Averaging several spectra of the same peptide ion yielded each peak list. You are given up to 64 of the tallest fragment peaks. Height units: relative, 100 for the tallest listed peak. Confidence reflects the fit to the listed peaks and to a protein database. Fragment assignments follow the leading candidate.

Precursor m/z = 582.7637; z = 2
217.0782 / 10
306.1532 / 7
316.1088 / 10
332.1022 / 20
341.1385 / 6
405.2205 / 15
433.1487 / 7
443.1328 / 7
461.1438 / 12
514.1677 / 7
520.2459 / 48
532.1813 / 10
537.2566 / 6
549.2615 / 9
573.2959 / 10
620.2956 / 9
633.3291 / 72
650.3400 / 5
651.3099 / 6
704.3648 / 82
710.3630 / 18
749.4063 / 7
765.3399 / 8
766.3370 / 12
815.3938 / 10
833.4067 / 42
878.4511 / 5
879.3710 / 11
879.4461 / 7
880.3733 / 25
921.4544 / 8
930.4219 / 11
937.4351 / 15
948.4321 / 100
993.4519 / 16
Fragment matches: 948.4321 (y8); 704.3648 (y6); 633.3291 (y5); 520.2459 (y4); 833.4067 (y7); 332.1022 (b3); 405.2205 (y3); 461.1438 (b4); 930.4219 (y8-H2O); 217.0782 (b2); 316.1088 (int(DEA)); 532.1813 (b5); 815.3938 (y7-H2O); 443.1328 (b4-H2O); 514.1677 (b5-H2O); 433.1487 (a4); 306.1532 (y2)
Hits:
  SEDEALDVMR 99%
Modifications: none
Theoretical neutral mass: 1163.5129 Da
Matched intensity: 72%

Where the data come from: The sample derives from Zea mays. Fragmentation technique: CID.